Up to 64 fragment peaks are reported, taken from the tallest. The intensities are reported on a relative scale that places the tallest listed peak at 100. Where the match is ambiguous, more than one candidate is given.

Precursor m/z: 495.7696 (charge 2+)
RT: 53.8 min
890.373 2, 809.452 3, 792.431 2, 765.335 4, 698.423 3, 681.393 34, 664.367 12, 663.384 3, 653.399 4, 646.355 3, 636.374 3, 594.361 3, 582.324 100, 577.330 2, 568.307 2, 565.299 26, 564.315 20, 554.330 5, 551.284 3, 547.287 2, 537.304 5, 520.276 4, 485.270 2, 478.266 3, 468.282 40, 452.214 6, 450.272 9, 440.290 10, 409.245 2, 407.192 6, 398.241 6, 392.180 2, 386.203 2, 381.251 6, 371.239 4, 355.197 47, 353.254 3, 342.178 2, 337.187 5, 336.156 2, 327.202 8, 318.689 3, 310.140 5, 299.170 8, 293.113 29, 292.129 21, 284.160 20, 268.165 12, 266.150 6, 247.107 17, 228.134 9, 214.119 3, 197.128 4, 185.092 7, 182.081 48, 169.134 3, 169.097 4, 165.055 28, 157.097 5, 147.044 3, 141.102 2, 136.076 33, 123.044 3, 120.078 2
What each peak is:
182.08,y1
310.14,y2
185.09,b2
284.16,b3
355.20,b4
468.28,b5
582.32,b6
681.39,b7
809.45,b8
292.13,y2-H2O
293.11,y2-NH3
392.18,y3-NH3
266.15,b3-H2O
337.19,b4-H2O
450.27,b5-H2O
564.32,b6-H2O
565.30,b6-NH3
663.38,b7-H2O
664.37,b7-NH3
792.43,b8-NH3
157.10,a2
327.20,a4
440.29,a5
554.33,a6
653.40,a7
169.13,PV-CO internal
197.13,PV internal
214.12,NV internal
228.13,LN internal
268.17,PVA internal
299.17,ALN internal
342.18,NVQ internal
381.25,PVAL internal
398.24,VALN internal
594.36,PVALNV internal
136.08,immonium Y
Peptide candidates:
  SPVALNVQY (99%)
Molecular formula: C45H71N11O14 | Bond coverage: 7 of 8 | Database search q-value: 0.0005 | Species: Homo sapiens | Measured neutral mass: 989.525 Da

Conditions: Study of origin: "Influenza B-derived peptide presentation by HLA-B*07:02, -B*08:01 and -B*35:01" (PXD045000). Species: Homo sapiens. Experimental condition: strain: C1R.B*35:01; material: B-lymphoblastoid cells; genotype: transfected with HLA-B*35:01; treatment: uninfected; extract: HLA class I peptides immunopurified with W6/32 antibody; fraction: pool 7. The workflow contained no protease digestion step. Instrument of acquisition: Q Exactive.